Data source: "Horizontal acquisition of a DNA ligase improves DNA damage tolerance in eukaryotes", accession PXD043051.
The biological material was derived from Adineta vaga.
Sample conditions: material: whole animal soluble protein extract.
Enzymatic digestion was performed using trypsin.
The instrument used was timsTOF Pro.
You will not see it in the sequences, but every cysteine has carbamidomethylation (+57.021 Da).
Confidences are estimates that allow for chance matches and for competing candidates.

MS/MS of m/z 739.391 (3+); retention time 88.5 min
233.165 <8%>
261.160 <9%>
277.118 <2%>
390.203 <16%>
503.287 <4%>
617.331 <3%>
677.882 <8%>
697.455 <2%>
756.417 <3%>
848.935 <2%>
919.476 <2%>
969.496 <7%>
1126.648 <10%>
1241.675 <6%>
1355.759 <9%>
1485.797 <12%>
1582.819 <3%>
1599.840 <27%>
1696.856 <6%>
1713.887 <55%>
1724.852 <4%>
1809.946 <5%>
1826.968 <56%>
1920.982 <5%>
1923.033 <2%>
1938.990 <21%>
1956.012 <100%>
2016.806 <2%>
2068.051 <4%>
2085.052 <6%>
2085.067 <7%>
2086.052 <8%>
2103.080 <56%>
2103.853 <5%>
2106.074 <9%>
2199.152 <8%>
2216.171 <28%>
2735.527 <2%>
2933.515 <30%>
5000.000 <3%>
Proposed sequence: IFELNNMLDTIRPFLHSR
Match probability: 99%
Molecular formula: C100H158N28O27S | Calculated monoisotopic mass: 2215.1572 Da | Explained intensity: 83% | Precursor neutral mass: 2215.151 Da | Residues the ladder does not order: T10-R12, P13-R18
Peak identities:
  233.165 a2
  261.160 b2
  277.118 int FE
  390.203 b3
  503.287 b4
  617.331 b5
  677.882 y11^2
  756.417 y6
  848.935 y14-NH3^2
  969.496 b16-NH3^2
  1126.648 y9
  1241.675 y10
  1485.797 y12
  1582.819 y13-NH3
  1599.840 y13
  1696.856 y14-NH3
  1713.887 y14
  1809.946 y15-NH3
  1826.968 y15
  1938.990 y16-NH3
  1956.012 y16
  2085.067 y17-H2O
  2086.052 y17-NH3
  2103.080 y17
  2216.171 precursor